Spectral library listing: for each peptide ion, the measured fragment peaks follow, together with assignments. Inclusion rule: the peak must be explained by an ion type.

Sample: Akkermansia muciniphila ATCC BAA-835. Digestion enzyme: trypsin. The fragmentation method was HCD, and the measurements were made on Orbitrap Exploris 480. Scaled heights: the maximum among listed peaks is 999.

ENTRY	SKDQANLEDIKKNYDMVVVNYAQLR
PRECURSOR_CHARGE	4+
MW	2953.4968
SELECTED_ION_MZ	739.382
m/z|relative abundance|Ion
104.053|89|imm M
136.075|190|imm Y
171.149|94|int(VV-CO)
175.119|108|y1
199.145|64|int(VV)
216.134|109|b2
416.262|115|y3
487.299|404|y4
588.291|64|b15+++
631.972|74|b16+++
650.361|419|y5
664.994|132|b17+++
747.380|85|y6-NH3
757.385|95|b7
764.404|999|y6
824.415|85|b14++
846.449|93|y7-NH3
863.473|692|y7
881.937|120|b15++
945.519|71|y8-NH3
947.449|213|b16++
962.542|360|y8
988.479|94|b17-NH3++
996.990|409|b17++
1001.453|156|b9
1046.526|237|b18++
How sure: confident, 98%

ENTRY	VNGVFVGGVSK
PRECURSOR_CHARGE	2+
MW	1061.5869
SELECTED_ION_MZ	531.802
m/z|relative abundance|Ion
120.081|188|imm F
129.102|247|y1-H2O
130.086|44|y1-NH3
147.113|74|y1
172.071|60|int(NG)
186.124|62|a2
197.092|110|b2-NH3
214.119|209|b2
234.145|129|y2
253.130|63|b3-H2O
271.140|356|b3
361.186|64|int(FVGG)
390.236|58|y4
447.256|368|y5
517.276|50|b5
546.326|284|y6
693.393|999|y7
792.461|105|y8
831.476|130|y9-H2O
849.484|495|y9
946.493|47|y10-NH3
963.526|217|y10
How sure: confident, 99%